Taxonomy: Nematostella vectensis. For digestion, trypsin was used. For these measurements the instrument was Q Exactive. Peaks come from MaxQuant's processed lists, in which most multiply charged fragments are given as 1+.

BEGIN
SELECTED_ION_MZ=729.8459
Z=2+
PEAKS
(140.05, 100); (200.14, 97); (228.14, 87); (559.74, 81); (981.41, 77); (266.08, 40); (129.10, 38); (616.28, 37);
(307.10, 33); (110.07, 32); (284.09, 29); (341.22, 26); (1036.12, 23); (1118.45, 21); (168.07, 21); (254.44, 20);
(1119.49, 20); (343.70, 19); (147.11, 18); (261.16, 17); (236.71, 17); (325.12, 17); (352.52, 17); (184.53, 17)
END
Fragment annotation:
200.14	a2+
228.14	b2+
559.74	y11++
981.41	y10+
129.10	y1-H2O+
616.28	y12++
110.07	immonium H
341.22	b3+
1118.45	y11+
147.11	y1+
261.16	y2+
Putative peptide: NIIHGSDSTDSANK - 90%
PTMs: none | Elemental formula: C58H95N19O25 | Theoretical neutral mass: 1457.6746 Da | Precursor mass error: +1.8 ppm | Explained intensity: 59% | Bond coverage: 5 of 13 | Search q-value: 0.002 | Protein's organism: Nematostella vectensis | Observed mass: 1457.677 Da